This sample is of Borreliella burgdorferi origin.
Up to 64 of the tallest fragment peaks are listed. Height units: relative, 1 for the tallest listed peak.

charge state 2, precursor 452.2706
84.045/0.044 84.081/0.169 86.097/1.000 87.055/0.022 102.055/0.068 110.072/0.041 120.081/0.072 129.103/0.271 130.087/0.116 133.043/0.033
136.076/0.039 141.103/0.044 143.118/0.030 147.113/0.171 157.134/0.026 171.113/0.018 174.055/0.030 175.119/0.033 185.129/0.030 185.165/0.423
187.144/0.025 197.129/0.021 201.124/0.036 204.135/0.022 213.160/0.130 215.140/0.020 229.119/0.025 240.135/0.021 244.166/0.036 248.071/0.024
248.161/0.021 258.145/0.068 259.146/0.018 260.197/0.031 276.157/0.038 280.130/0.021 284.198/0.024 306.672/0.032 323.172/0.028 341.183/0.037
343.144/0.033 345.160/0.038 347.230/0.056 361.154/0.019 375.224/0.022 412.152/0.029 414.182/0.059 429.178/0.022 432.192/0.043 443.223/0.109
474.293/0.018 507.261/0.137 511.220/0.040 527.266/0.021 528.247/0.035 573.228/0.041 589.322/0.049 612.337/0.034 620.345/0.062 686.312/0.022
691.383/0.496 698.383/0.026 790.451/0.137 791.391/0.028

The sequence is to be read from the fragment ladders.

Precursor at m/z 452.2706 and 2+, hence neutral mass 902.527 Da.

y series (read from the C-terminus; start 19.018, water plus a proton):
y1 147.113: +128.095 = K
y2 260.197: +113.084 = L/I
y3 347.230: +87.033 = S
y4 507.261: +160.031 = C(+57.02)
y5 620.345: +113.084 = L/I
y6 691.383: +71.038 = A
y7 790.451: +99.068 = V
From the final y ion to the full peptide (MH+): 113.08 = L/I

b series read N-terminus first; origin at a proton (1.007):
b2 213.160: +212.153 = a gap, perhaps L/I + V
b3 284.198: +71.038 = A

The matching peptide is IVAIC[+57.0215]SIK; 902.526 Da is its calculated mass. The mass differences alone cannot distinguish L from I.

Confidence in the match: high, 99%
What each peak is:
84.081 → imm(K-NH3)
86.097 → imm(L/I)
129.103 → y1-H2O
130.087 → y1-NH3
133.043 → imm(C(cam))
143.118 → internal VA-CO
147.113 → y1
157.134 → internal AI-CO
171.113 → internal VA
185.129 → internal AI
185.165 → a2
201.124 → internal SI
213.160 → b2
248.071 → internal C[+57.0215]S
260.197 → y2
284.198 → b3
343.144 → internal IC[+57.0215]S-H2O
345.160 → internal AIC[+57.0215]
347.230 → y3
361.154 → internal IC[+57.0215]S
432.192 → internal AIC[+57.0215]S
507.261 → y4
620.345 → y5
691.383 → y6
790.451 → y7